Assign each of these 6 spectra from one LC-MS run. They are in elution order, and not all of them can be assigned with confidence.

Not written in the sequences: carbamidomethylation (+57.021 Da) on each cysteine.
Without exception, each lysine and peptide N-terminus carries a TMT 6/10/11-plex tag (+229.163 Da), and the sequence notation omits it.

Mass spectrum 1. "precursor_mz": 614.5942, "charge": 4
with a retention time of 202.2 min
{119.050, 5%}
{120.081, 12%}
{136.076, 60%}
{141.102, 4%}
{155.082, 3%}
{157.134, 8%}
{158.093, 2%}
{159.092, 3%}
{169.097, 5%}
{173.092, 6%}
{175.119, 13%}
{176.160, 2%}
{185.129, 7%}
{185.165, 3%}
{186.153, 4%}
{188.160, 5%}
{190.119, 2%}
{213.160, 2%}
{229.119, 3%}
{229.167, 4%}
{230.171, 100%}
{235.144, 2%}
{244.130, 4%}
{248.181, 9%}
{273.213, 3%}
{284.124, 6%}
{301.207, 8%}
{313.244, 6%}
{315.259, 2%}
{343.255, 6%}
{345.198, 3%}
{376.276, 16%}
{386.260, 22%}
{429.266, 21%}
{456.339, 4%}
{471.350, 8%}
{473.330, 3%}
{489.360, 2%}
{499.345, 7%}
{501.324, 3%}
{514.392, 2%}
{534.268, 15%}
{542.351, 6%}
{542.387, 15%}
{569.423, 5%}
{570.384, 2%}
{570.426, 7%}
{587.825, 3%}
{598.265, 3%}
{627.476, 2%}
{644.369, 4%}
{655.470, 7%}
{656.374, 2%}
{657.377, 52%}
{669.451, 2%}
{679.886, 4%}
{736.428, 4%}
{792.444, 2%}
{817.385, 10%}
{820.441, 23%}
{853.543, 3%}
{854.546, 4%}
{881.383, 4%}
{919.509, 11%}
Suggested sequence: AQLDYVLALKPADFM(+15.99)ER isolated at M+1
Estimated confidence: 0.99
Ions assigned:
{119.050, 5%} [n/a]
{120.081, 12%} [immonium F]
{136.076, 60%} [immonium Y]
{141.102, 4%} [n/a]
{155.082, 3%} [n/a]
{157.134, 8%} [n/a]
{158.093, 2%} [y1-NH3]
{159.092, 3%} [n/a]
{169.097, 5%} [n/a]
{173.092, 6%} [n/a]
{175.119, 13%} [y1]
{176.160, 2%} [n/a]
{185.129, 7%} [n/a]
{185.165, 3%} [n/a]
{186.153, 4%} [n/a]
{188.160, 5%} [n/a]
{190.119, 2%} [n/a]
{213.160, 2%} [n/a]
{229.119, 3%} [n/a]
{229.167, 4%} [n/a]
{230.171, 100%} [tag ion]
{235.144, 2%} [n/a]
{244.130, 4%} [n/a]
{248.181, 9%} [n/a]
{273.213, 3%} [a1]
{284.124, 6%} [int PAD]
{301.207, 8%} [b1]
{313.244, 6%} [n/a]
{315.259, 2%} [n/a]
{343.255, 6%} [n/a]
{345.198, 3%} [n/a]
{376.276, 16%} [n/a]
{386.260, 22%} [n/a]
{429.266, 21%} [b2]
{456.339, 4%} [n/a]
{471.350, 8%} [n/a]
{473.330, 3%} [n/a]
{489.360, 2%} [n/a]
{499.345, 7%} [n/a]
{501.324, 3%} [n/a]
{514.392, 2%} [n/a]
{534.268, 15%} [y4-CH4SO]
{542.351, 6%} [b3]
{542.387, 15%} [int ALK]
{569.423, 5%} [n/a]
{570.384, 2%} [n/a]
{570.426, 7%} [n/a]
{587.825, 3%} [n/a]
{598.265, 3%} [y4]
{627.476, 2%} [n/a]
{644.369, 4%} [n/a]
{655.470, 7%} [int LALK]
{656.374, 2%} [n/a]
{657.377, 52%} [b4]
{669.451, 2%} [n/a]
{679.886, 4%} [n/a]
{736.428, 4%} [n/a]
{792.444, 2%} [a5]
{817.385, 10%} [y7-CH4SO]
{820.441, 23%} [b5]
{853.543, 3%} [n/a]
{854.546, 4%} [n/a]
{881.383, 4%} [y7]
{919.509, 11%} [b6]

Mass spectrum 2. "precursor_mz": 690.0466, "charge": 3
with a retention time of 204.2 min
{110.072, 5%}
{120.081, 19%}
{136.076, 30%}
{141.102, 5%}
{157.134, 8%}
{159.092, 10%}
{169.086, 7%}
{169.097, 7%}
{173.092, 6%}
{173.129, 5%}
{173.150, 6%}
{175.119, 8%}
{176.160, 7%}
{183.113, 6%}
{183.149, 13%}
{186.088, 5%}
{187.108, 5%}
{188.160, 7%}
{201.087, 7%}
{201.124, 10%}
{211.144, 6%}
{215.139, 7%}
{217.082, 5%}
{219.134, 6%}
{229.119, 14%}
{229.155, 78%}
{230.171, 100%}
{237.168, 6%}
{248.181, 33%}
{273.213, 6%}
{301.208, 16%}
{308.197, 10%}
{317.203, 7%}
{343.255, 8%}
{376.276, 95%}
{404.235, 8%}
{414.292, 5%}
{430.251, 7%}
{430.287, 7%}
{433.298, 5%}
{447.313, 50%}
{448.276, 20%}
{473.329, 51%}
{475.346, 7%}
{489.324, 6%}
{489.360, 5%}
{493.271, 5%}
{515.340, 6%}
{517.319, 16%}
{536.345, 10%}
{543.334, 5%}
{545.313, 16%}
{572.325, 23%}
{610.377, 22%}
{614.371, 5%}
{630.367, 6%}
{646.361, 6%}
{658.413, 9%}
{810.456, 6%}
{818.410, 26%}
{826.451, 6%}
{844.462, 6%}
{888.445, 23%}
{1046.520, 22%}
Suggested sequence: INDMGQILSEYTPK isolated at M+1
Estimated confidence: 0.40
Ions assigned:
{110.072, 5%} [n/a]
{120.081, 19%} [n/a]
{136.076, 30%} [immonium Y]
{141.102, 5%} [n/a]
{157.134, 8%} [n/a]
{159.092, 10%} [n/a]
{169.086, 7%} [n/a]
{169.097, 7%} [n/a]
{173.092, 6%} [n/a]
{173.129, 5%} [n/a]
{173.150, 6%} [n/a]
{175.119, 8%} [n/a]
{176.160, 7%} [n/a]
{183.113, 6%} [n/a]
{183.149, 13%} [n/a]
{186.088, 5%} [n/a]
{187.108, 5%} [n/a]
{188.160, 7%} [n/a]
{201.087, 7%} [n/a]
{201.124, 10%} [n/a]
{211.144, 6%} [n/a]
{215.139, 7%} [n/a]
{217.082, 5%} [n/a]
{219.134, 6%} [n/a]
{229.119, 14%} [n/a]
{229.155, 78%} [n/a]
{230.171, 100%} [tag ion]
{237.168, 6%} [y2^2+]
{248.181, 33%} [n/a]
{273.213, 6%} [n/a]
{301.208, 16%} [n/a]
{308.197, 10%} [n/a]
{317.203, 7%} [n/a]
{343.255, 8%} [b1]
{376.276, 95%} [y1]
{404.235, 8%} [n/a]
{414.292, 5%} [n/a]
{430.251, 7%} [n/a]
{430.287, 7%} [n/a]
{433.298, 5%} [n/a]
{447.313, 50%} [n/a]
{448.276, 20%} [n/a]
{473.329, 51%} [y2]
{475.346, 7%} [n/a]
{489.324, 6%} [n/a]
{489.360, 5%} [n/a]
{493.271, 5%} [n/a]
{515.340, 6%} [n/a]
{517.319, 16%} [n/a]
{536.345, 10%} [n/a]
{543.334, 5%} [n/a]
{545.313, 16%} [n/a]
{572.325, 23%} [b3]
{610.377, 22%} [n/a]
{614.371, 5%} [n/a]
{630.367, 6%} [n/a]
{646.361, 6%} [n/a]
{658.413, 9%} [n/a]
{810.456, 6%} [n/a]
{818.410, 26%} [n/a]
{826.451, 6%} [n/a]
{844.462, 6%} [n/a]
{888.445, 23%} [b6]
{1046.520, 22%} [n/a]

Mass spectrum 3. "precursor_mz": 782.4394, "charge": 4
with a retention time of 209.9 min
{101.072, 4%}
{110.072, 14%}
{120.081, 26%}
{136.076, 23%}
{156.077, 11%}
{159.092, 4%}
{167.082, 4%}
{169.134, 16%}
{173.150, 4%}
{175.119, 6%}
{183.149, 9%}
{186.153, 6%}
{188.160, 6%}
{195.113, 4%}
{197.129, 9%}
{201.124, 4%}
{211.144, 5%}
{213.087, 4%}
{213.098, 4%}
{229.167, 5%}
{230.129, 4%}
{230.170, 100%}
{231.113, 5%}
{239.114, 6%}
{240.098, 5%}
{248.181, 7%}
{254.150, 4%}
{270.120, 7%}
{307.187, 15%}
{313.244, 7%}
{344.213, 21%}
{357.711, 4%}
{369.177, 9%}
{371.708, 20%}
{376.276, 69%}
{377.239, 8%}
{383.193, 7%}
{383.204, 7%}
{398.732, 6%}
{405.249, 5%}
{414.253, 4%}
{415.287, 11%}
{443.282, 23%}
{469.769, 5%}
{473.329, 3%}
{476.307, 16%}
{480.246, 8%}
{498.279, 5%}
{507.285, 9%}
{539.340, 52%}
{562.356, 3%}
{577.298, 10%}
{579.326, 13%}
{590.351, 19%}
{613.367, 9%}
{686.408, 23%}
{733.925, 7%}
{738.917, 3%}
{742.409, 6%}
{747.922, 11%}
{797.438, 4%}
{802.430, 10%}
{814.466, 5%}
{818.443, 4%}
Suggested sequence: NVFPDYATKPPPIGDLQQFYK isolated at M+1
Estimated confidence: 0.90
Ions assigned:
{101.072, 4%} [immonium Q]
{110.072, 14%} [n/a]
{120.081, 26%} [immonium F]
{136.076, 23%} [immonium Y]
{156.077, 11%} [n/a]
{159.092, 4%} [n/a]
{167.082, 4%} [n/a]
{169.134, 16%} [n/a]
{173.150, 4%} [n/a]
{175.119, 6%} [n/a]
{183.149, 9%} [int PI-CO]
{186.153, 6%} [n/a]
{188.160, 6%} [n/a]
{195.113, 4%} [int PP]
{197.129, 9%} [n/a]
{201.124, 4%} [n/a]
{211.144, 5%} [int PI]
{213.087, 4%} [int PD]
{213.098, 4%} [n/a]
{229.167, 5%} [n/a]
{230.129, 4%} [n/a]
{230.170, 100%} [tag ion]
{231.113, 5%} [n/a]
{239.114, 6%} [n/a]
{240.098, 5%} [n/a]
{248.181, 7%} [n/a]
{254.150, 4%} [n/a]
{270.120, 7%} [n/a]
{307.187, 15%} [n/a]
{313.244, 7%} [n/a]
{344.213, 21%} [b1]
{357.711, 4%} [n/a]
{369.177, 9%} [n/a]
{371.708, 20%} [n/a]
{376.276, 69%} [y1]
{377.239, 8%} [n/a]
{383.193, 7%} [int PIGD]
{383.204, 7%} [n/a]
{398.732, 6%} [n/a]
{405.249, 5%} [int PPPI]
{414.253, 4%} [n/a]
{415.287, 11%} [a2]
{443.282, 23%} [b2]
{469.769, 5%} [n/a]
{473.329, 3%} [n/a]
{476.307, 16%} [n/a]
{480.246, 8%} [int PPIGD]
{498.279, 5%} [n/a]
{507.285, 9%} [n/a]
{539.340, 52%} [y2]
{562.356, 3%} [a3]
{577.298, 10%} [int PPPIGD]
{579.326, 13%} [n/a]
{590.351, 19%} [b3]
{613.367, 9%} [n/a]
{686.408, 23%} [y3]
{733.925, 7%} [n/a]
{738.917, 3%} [b9-H2O^2+]
{742.409, 6%} [n/a]
{747.922, 11%} [b9^2+]
{797.438, 4%} [y4-NH3]
{802.430, 10%} [b5]
{814.466, 5%} [y4]
{818.443, 4%} [n/a]

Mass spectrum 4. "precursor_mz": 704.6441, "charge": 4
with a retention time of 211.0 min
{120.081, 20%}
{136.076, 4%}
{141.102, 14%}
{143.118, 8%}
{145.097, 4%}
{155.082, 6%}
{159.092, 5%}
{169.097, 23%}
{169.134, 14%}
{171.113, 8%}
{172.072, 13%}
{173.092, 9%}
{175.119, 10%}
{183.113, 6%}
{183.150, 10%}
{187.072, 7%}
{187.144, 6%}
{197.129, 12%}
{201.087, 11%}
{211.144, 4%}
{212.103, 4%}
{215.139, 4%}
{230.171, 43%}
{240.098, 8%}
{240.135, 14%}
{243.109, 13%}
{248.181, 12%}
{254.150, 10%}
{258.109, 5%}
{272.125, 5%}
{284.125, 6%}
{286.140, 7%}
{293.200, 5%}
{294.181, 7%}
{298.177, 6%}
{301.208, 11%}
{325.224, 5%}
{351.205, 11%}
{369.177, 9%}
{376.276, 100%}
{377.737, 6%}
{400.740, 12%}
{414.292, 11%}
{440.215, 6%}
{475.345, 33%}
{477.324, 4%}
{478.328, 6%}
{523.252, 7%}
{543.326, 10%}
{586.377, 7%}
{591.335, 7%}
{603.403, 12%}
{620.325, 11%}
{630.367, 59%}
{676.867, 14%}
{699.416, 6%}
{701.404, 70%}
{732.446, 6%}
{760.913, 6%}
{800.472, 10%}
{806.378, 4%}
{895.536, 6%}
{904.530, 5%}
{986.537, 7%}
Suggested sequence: ALTDAVADAPAAEATVTLTAEQVK isolated at M+1
Estimated confidence: 0.90
Ions assigned:
{120.081, 20%} [n/a]
{136.076, 4%} [n/a]
{141.102, 14%} [int AP-CO]
{143.118, 8%} [int AV-CO]
{145.097, 4%} [int AT-CO]
{155.082, 6%} [int AT-H2O]
{159.092, 5%} [n/a]
{169.097, 23%} [int AP]
{169.134, 14%} [n/a]
{171.113, 8%} [int AV]
{172.072, 13%} [n/a]
{173.092, 9%} [int AT]
{175.119, 10%} [n/a]
{183.113, 6%} [n/a]
{183.150, 10%} [n/a]
{187.072, 7%} [int DA]
{187.144, 6%} [int LT-CO]
{197.129, 12%} [int LT-H2O]
{201.087, 11%} [int AE]
{211.144, 4%} [n/a]
{212.103, 4%} [n/a]
{215.139, 4%} [int LT]
{230.171, 43%} [tag ion]
{240.098, 8%} [int EQ-H2O]
{240.135, 14%} [int APA]
{243.109, 13%} [n/a]
{248.181, 12%} [n/a]
{254.150, 10%} [n/a]
{258.109, 5%} [int EQ]
{272.125, 5%} [int AAE]
{284.125, 6%} [int DAP]
{286.140, 7%} [int DAV]
{293.200, 5%} [n/a]
{294.181, 7%} [n/a]
{298.177, 6%} [n/a]
{301.208, 11%} [b1]
{325.224, 5%} [n/a]
{351.205, 11%} [n/a]
{369.177, 9%} [int PAAE]
{376.276, 100%} [y1]
{377.737, 6%} [n/a]
{400.740, 12%} [n/a]
{414.292, 11%} [b2]
{440.215, 6%} [int PAAEA]
{475.345, 33%} [y2]
{477.324, 4%} [n/a]
{478.328, 6%} [n/a]
{523.252, 7%} [n/a]
{543.326, 10%} [n/a]
{586.377, 7%} [y3-NH3]
{591.335, 7%} [n/a]
{603.403, 12%} [y3]
{620.325, 11%} [n/a]
{630.367, 59%} [b4]
{676.867, 14%} [n/a]
{699.416, 6%} [n/a]
{701.404, 70%} [b5]
{732.446, 6%} [y4]
{760.913, 6%} [n/a]
{800.472, 10%} [b6]
{806.378, 4%} [n/a]
{895.536, 6%} [n/a]
{904.530, 5%} [y6]
{986.537, 7%} [b8]

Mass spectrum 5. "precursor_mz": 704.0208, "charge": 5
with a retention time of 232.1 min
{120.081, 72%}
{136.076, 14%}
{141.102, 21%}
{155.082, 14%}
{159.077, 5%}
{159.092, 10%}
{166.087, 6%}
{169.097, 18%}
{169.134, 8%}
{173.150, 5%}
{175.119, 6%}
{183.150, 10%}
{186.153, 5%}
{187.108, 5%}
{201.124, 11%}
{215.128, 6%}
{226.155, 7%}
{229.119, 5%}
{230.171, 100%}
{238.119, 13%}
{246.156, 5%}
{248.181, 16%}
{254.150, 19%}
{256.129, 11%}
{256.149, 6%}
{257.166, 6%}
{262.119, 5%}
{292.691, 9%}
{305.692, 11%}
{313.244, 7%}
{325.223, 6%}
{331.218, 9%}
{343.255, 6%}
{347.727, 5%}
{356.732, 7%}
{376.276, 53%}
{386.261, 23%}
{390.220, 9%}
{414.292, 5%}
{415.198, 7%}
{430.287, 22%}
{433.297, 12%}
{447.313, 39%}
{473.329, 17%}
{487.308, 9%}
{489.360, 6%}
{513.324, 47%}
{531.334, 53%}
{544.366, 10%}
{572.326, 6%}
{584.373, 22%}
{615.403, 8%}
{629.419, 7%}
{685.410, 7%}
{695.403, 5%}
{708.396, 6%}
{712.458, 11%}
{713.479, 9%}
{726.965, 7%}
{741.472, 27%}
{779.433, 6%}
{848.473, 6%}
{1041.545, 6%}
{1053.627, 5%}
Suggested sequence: TVTPLPASVKPGVVTGEALWDLLQHAK isolated at M+1
Estimated confidence: 0.90
Ions assigned:
{120.081, 72%} [n/a]
{136.076, 14%} [n/a]
{141.102, 21%} [n/a]
{155.082, 14%} [n/a]
{159.077, 5%} [n/a]
{159.092, 10%} [immonium W]
{166.087, 6%} [n/a]
{169.097, 18%} [n/a]
{169.134, 8%} [n/a]
{173.150, 5%} [n/a]
{175.119, 6%} [n/a]
{183.150, 10%} [n/a]
{186.153, 5%} [n/a]
{187.108, 5%} [n/a]
{201.124, 11%} [n/a]
{215.128, 6%} [n/a]
{226.155, 7%} [n/a]
{229.119, 5%} [n/a]
{230.171, 100%} [tag ion]
{238.119, 13%} [int PAS-H2O]
{246.156, 5%} [n/a]
{248.181, 16%} [n/a]
{254.150, 19%} [int PGV]
{256.129, 11%} [int PAS]
{256.149, 6%} [n/a]
{257.166, 6%} [n/a]
{262.119, 5%} [n/a]
{292.691, 9%} [y3^2+]
{305.692, 11%} [n/a]
{313.244, 7%} [n/a]
{325.223, 6%} [n/a]
{331.218, 9%} [b1]
{343.255, 6%} [n/a]
{347.727, 5%} [n/a]
{356.732, 7%} [n/a]
{376.276, 53%} [y1]
{386.261, 23%} [n/a]
{390.220, 9%} [n/a]
{414.292, 5%} [n/a]
{415.198, 7%} [int LWD]
{430.287, 22%} [b2]
{433.297, 12%} [n/a]
{447.313, 39%} [y2]
{473.329, 17%} [n/a]
{487.308, 9%} [n/a]
{489.360, 6%} [n/a]
{513.324, 47%} [b3-H2O]
{531.334, 53%} [b3]
{544.366, 10%} [int SVK]
{572.326, 6%} [n/a]
{584.373, 22%} [y3]
{615.403, 8%} [int ASVK]
{629.419, 7%} [n/a]
{685.410, 7%} [n/a]
{695.403, 5%} [y4-NH3]
{708.396, 6%} [n/a]
{712.458, 11%} [int PASVK]
{713.479, 9%} [a5]
{726.965, 7%} [b10^2+]
{741.472, 27%} [b5]
{779.433, 6%} [n/a]
{848.473, 6%} [n/a]
{1041.545, 6%} [n/a]
{1053.627, 5%} [y7]

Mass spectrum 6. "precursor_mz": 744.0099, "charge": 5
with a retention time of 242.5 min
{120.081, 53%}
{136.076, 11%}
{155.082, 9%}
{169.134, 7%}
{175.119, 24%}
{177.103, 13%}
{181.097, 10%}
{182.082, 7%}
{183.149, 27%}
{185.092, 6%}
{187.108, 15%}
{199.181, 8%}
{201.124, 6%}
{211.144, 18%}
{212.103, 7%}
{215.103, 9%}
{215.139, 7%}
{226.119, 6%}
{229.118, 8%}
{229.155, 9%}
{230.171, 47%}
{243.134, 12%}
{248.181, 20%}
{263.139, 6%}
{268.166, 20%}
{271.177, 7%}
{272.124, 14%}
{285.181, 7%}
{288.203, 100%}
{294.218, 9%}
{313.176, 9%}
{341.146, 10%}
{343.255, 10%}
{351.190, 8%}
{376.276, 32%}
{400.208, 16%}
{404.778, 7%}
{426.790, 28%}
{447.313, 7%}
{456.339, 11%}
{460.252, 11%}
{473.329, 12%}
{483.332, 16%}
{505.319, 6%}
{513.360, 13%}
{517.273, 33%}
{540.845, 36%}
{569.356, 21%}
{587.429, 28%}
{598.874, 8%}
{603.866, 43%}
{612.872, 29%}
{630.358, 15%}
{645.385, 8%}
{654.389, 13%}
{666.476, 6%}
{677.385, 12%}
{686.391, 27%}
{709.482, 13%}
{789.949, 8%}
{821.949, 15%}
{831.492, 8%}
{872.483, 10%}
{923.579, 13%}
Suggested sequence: KPPALDGSM(+15.99)VGDVGFDPLGISTTIIELGGDLR isolated at M+1
Estimated confidence: 0.90
Ions assigned:
{120.081, 53%} [immonium F]
{136.076, 11%} [n/a]
{155.082, 9%} [n/a]
{169.134, 7%} [n/a]
{175.119, 24%} [y1]
{177.103, 13%} [n/a]
{181.097, 10%} [n/a]
{182.082, 7%} [n/a]
{183.149, 27%} [int PL-CO]
{185.092, 6%} [n/a]
{187.108, 15%} [int DV-CO]
{199.181, 8%} [n/a]
{201.124, 6%} [int IS]
{211.144, 18%} [int PL]
{212.103, 7%} [n/a]
{215.103, 9%} [int DV]
{215.139, 7%} [int TI]
{226.119, 6%} [n/a]
{229.118, 8%} [int LD]
{229.155, 9%} [n/a]
{230.171, 47%} [tag ion]
{243.134, 12%} [int IE]
{248.181, 20%} [n/a]
{263.139, 6%} [n/a]
{268.166, 20%} [int PLG]
{271.177, 7%} [y2-NH3]
{272.124, 14%} [int VGD]
{285.181, 7%} [n/a]
{288.203, 100%} [y2]
{294.218, 9%} [b1^2+]
{313.176, 9%} [n/a]
{341.146, 10%} [n/a]
{343.255, 10%} [n/a]
{351.190, 8%} [n/a]
{376.276, 32%} [n/a]
{400.208, 16%} [n/a]
{404.778, 7%} [n/a]
{426.790, 28%} [b4^2+]
{447.313, 7%} [n/a]
{456.339, 11%} [n/a]
{460.252, 11%} [y4]
{473.329, 12%} [n/a]
{483.332, 16%} [b5^2+]
{505.319, 6%} [n/a]
{513.360, 13%} [n/a]
{517.273, 33%} [y5]
{540.845, 36%} [b6^2+]
{569.356, 21%} [b7^2+]
{587.429, 28%} [b1]
{598.874, 8%} [n/a]
{603.866, 43%} [b8-H2O^2+]
{612.872, 29%} [b8^2+]
{630.358, 15%} [y6]
{645.385, 8%} [n/a]
{654.389, 13%} [n/a]
{666.476, 6%} [b2-H2O]
{677.385, 12%} [b9-H2O^2+]
{686.391, 27%} [b9^2+]
{709.482, 13%} [n/a]
{789.949, 8%} [n/a]
{821.949, 15%} [b12^2+]
{831.492, 8%} [n/a]
{872.483, 10%} [y8]
{923.579, 13%} [n/a]

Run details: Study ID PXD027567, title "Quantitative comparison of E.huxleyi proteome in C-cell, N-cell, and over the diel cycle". Origin (species): Emiliania huxleyi. Cleavage enzyme: trypsin. The mass spectrometer used was Q Exactive HF, with HCD as the fragmentation method.